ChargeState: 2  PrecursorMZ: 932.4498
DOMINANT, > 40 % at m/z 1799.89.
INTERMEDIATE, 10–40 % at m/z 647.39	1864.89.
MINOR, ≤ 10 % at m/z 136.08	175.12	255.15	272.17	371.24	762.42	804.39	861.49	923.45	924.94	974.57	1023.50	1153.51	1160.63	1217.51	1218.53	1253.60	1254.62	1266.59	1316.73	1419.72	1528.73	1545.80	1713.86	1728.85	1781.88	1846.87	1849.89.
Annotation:
| m/z | ion |
|---|---|
| 136.08 | imm(Y) |
| 175.12 | y1 |
| 255.15 | y2-NH3 |
| 272.17 | y2 |
| 371.24 | y3 |
| 647.39 | y5 |
| 762.42 | y6 |
| 861.49 | y7 |
| 923.45 | parent-H2O 2+ |
| 974.57 | y8 |
| 1153.51 | b10-CH4SO |
| 1160.63 | y10 |
| 1217.51 | b10 |
| 1266.59 | b11-CH4SO |
| 1316.73 | y11 |
| 1528.73 | b13-CH4SO |
| 1545.80 | y13 |
Proposed sequence: [+42.0106]-M[+15.9949]ENDRGEIVDLYVPR
Conf.: 0.99
Mods: acetylation on the N-terminus and oxidation on M1 | Precursor error: +1.0 ppm | Intensity explained: 28% | Bond coverage: 10 of 14 | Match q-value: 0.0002 | Species: Verticillium dahliae | Measured neutral mass: 1862.885 Da

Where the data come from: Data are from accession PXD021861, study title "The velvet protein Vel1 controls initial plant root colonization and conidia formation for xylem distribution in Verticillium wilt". Sample organism: Verticillium dahliae JR2. Sample conditions: strain: JR2; material: mycelium; medium: potato dextrose medium; time: 72 h growth; extract: GFP-Trap affinity pull-down. The proteins underwent trypsin digestion. Acquisition was done on Q Exactive HF. Multiply charged fragments may be listed at their singly charged m/z, since the data were charge-deconvoluted.